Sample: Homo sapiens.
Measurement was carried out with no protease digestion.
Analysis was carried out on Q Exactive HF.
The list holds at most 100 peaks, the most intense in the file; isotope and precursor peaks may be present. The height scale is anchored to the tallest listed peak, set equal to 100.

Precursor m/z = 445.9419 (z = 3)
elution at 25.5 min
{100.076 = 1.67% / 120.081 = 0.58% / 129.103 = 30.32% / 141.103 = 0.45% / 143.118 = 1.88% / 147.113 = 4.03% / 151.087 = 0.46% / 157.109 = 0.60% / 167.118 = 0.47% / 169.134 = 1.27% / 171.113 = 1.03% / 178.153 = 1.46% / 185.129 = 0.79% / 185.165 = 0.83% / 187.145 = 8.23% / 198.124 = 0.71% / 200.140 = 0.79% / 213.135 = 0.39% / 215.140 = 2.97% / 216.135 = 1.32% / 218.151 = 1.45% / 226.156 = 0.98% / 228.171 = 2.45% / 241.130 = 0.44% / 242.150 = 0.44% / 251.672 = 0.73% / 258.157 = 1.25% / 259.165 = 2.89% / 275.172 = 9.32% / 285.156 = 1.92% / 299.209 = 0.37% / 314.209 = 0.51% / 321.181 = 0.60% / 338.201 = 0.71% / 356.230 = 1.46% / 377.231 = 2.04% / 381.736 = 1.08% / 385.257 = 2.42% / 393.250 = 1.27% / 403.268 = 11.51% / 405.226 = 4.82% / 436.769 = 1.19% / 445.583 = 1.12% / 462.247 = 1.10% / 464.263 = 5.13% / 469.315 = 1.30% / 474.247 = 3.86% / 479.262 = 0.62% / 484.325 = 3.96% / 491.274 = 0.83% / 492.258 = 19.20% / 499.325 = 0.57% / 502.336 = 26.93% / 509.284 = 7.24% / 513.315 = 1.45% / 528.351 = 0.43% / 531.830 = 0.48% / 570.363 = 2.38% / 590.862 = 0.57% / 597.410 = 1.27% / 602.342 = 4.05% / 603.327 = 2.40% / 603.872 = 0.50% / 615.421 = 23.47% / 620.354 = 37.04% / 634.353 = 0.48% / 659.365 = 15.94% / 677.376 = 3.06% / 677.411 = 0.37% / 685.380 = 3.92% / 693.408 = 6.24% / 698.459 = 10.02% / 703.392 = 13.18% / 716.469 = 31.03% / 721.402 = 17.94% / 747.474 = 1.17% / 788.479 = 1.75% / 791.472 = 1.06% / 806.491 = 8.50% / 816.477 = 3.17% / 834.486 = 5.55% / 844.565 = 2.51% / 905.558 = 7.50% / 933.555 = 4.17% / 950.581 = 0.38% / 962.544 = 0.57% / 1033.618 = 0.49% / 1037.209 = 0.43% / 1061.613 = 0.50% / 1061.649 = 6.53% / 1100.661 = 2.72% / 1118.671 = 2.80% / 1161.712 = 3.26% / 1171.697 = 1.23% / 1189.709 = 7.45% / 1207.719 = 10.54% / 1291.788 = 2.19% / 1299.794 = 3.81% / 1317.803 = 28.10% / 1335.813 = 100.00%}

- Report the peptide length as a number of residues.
  Number of residues: 12.

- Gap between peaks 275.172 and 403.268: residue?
  The residue matching the gap of 128.096 is lysine (K), residue mass 128.095.

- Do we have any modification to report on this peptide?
  None.

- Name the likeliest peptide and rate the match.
  RTFSKTIVKGAK - confident, 99%

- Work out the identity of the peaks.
  120.081 F immonium, 129.103 y1-18, 147.113 y1, 187.145 int. TI-28, 198.124 int. SK-18, 200.140 y2-18, 215.140 int. TI, 216.135 int. SK, 218.151 y2, 228.171 int. VK, 241.130 b2-17, 251.672 y5(2+), 258.157 b2, 275.172 y3, 314.209 int. TIV, 356.230 int. VKGA, 377.231 a3, 385.257 y4-18, 403.268 y4, 405.226 b3, 464.263 a4, 474.247 b4-18, 492.258 b4, 502.336 y5, 602.342 b5-18, 603.327 b5-17, 615.421 y6, 620.354 b5, 693.408 a6, 698.459 y7-18, 703.392 b6-18, 716.469 y7, 721.402 b6, 806.491 a7, 816.477 b7-18, 834.486 b7, 844.565 y8, 905.558 a8, 933.555 b8, 1061.649 b9, 1100.661 b10-18, 1118.671 b10, 1161.712 y11-18, 1171.697 b11-18, 1189.709 b11, 1335.813 precursor

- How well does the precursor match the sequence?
  Theoretical m/z 445.9417; mass error +0.3 ppm.

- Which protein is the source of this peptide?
  Myotubularin-related protein 13 (SBF2, Q86WG5), residues 1037 to 1048.

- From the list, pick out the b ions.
  b2, b3, b4, b5, b6, b7, b8, b9, b10 and b11.

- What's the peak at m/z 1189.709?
  m/z 1189.709 is due to b11, that is, the first 11 residues (RTFSKTIVKGA), charge 1+.